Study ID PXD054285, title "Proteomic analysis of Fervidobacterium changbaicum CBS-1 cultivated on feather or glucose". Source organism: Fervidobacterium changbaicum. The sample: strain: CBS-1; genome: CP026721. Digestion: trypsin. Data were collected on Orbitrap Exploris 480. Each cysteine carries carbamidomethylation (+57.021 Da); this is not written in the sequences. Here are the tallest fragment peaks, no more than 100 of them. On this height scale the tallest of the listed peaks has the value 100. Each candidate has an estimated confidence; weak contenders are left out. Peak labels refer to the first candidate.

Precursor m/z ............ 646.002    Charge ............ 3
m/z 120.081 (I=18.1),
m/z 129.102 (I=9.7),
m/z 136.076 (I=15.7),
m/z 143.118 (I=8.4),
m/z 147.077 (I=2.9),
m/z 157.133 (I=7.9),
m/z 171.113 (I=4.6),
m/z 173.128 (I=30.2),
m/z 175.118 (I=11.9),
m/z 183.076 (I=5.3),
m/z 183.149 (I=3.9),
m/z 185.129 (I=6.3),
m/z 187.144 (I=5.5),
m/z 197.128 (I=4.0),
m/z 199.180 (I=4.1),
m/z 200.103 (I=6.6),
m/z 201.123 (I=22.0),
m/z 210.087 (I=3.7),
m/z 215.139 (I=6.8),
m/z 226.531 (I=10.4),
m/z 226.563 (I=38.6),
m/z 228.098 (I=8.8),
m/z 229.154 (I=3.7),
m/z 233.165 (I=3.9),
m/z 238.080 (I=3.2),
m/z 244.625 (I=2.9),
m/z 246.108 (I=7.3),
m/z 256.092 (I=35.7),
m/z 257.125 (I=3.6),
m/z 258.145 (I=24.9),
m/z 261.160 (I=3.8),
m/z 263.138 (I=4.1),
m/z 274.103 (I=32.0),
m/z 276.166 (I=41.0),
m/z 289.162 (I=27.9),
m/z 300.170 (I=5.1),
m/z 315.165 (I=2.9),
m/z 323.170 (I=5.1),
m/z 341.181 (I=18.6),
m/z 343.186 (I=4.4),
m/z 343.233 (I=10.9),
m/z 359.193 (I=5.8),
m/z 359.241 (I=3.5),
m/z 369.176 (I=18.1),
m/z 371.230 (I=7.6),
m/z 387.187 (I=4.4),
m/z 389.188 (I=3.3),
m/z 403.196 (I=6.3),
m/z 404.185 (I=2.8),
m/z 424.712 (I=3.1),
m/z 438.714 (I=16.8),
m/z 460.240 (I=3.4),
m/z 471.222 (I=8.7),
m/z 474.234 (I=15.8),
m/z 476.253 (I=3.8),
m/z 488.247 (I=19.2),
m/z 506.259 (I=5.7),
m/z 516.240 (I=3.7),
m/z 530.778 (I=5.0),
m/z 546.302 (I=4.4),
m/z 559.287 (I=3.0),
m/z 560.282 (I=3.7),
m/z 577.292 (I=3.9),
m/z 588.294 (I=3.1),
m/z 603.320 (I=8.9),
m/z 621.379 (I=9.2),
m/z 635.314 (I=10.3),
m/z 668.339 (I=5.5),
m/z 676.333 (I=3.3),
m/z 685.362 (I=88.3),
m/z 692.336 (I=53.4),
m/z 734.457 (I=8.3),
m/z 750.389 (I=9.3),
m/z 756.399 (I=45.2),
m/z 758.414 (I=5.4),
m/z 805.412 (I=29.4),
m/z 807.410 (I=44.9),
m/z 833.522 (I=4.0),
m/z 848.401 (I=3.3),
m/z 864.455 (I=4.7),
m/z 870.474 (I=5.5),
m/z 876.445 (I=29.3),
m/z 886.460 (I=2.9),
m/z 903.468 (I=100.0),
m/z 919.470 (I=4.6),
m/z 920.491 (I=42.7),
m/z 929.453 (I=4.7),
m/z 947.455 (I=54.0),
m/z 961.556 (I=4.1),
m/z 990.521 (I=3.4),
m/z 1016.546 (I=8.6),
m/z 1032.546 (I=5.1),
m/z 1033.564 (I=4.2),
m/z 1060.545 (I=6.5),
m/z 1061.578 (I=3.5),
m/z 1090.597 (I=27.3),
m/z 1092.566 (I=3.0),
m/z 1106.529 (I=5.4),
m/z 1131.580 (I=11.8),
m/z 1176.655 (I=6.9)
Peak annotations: 947.455 is b8 | 692.336 is y6 | 276.166 is y2 | 805.412 is y7 | 876.445 is y8 | 488.247 is y4 | 120.081 is immonium F | 438.714 is b7++ | 474.234 is b8++ | 136.076 is immonium Y | 175.118 is y1 | 1131.580 is b10 | 635.314 is y5 | 471.222 is y4-NH3 | 1060.545 is b9 | 403.196 is b6++ | 1032.546 is a9 | 530.778 is b9++ | 929.453 is b8-H2O | 676.333 is b5 | 244.625 is y4++
Possible identities: {"QREYVEAAIALGFPDTR": 0.99}
Intensity explained: 28% | Bonds covered: 11 of 16 | Protein: ABC transporter permease (CBS1_06685, A0ABX5QSN2) | Residues: 461-477 | Taxon: Fervidobacterium changbaicum | Observed mass: 1934.984 Da | Residues the ladder does not order: Q1-V5, P14-D15
Likely also present: TVGIIGFGNIGSR (2+), giving 201.123 is b2 | 258.145 is b3 | 371.230 is b4 | 546.302 is y5 | 603.320 is y6 | 750.389 is y7 | 807.410 is y8 | 920.491 is y9 | 1090.597 is y11